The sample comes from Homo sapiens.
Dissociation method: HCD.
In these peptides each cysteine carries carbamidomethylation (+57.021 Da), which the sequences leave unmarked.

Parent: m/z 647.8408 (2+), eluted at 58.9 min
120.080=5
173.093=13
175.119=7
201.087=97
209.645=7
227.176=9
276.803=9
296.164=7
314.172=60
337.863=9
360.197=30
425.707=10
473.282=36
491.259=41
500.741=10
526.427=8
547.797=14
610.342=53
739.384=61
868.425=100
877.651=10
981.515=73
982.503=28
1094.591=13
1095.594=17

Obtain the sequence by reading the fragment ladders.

The 2+ precursor ion, m/z 647.8408, has neutral mass 1293.667 Da.

Starting from water plus a proton (19.018), the y series reads from the C-terminus:
y1 175.119: +156.101 = R
y3 360.197: +185.078 = a gap consistent with A + N, or G + Q
y4 473.282: +113.085 = L/I
y5 610.342: +137.060 = H
y6 739.384: +129.042 = E
y7 868.425: +129.041 = E
y8 981.515: +113.090 = L/I
y9 1094.591: +113.076 = L/I
Difference between MH+ and the last y ion: 200.08 = a gap consistent with A + E

b series, N-terminal end first, starting from the mass of a proton (1.007):
b2 201.087: +200.080 = a gap consistent with A + E
b3 314.172: +113.085 = L/I

That gives [200.080 Da]LLEEHL[185.078 Da]R; these steps do not settle the rest. L stands for leucine or isoleucine, which have the same mass.

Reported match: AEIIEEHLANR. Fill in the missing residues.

AE weighs 200.080, for the gap of 200.080.
AN weighs 185.080, for the gap of 185.078.
Calculated mass 1293.668 Da; observed 1293.667 Da.

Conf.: secure
Fragment matches: 173.093 a2, 175.119 y1, 201.087 b2, 227.176 int. II, 314.172 b3, 360.197 y3, 425.707 y7-H2O^2, 473.282 y4, 491.259 y8^2, 547.797 y9^2, 610.342 y5, 739.384 y6, 868.425 y7, 981.515 y8, 1094.591 y9, 1095.594 y9 13C